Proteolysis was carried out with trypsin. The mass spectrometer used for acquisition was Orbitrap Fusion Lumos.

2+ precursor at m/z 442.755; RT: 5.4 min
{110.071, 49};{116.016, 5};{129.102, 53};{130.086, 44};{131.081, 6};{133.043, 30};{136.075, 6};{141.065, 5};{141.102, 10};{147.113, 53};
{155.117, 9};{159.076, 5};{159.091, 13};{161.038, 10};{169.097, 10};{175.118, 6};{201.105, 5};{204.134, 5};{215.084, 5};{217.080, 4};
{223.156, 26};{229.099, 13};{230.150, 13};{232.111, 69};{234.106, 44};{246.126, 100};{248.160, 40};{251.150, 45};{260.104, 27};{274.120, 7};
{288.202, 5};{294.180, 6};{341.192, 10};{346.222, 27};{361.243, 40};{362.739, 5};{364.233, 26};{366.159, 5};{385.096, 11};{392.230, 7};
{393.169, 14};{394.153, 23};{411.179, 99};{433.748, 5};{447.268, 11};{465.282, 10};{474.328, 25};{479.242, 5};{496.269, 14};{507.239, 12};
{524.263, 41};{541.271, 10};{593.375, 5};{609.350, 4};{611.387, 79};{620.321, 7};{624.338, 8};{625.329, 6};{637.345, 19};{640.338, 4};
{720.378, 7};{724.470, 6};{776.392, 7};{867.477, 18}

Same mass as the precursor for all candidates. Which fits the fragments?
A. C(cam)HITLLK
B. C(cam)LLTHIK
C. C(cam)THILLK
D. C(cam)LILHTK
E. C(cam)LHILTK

Option E, C(cam)LHILTK. Matched b and y ion counts: 5 for A, 5 for B, 3 for C, 7 for D and 11 for E.

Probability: 99%
Assigned peaks:
- 110.071: imm H
- 129.102: y1-H2O
- 130.086: y1-NH3
- 133.043: a1
- 147.113: y1
- 223.156: int LH-CO
- 230.150: y2-H2O
- 246.126: a2
- 248.160: y2
- 251.150: int LH
- 274.120: b2
- 361.243: y3
- 362.739: y6^2
- 364.233: int LHI
- 393.169: b3-H2O
- 411.179: b3
- 433.748: prec-H2O^2
- 465.282: int HILT
- 474.328: y4
- 496.269: a4
- 524.263: b4
- 593.375: y5-H2O
- 609.350: a5
- 611.387: y5
- 637.345: b5
- 720.378: b6-H2O
- 724.470: y6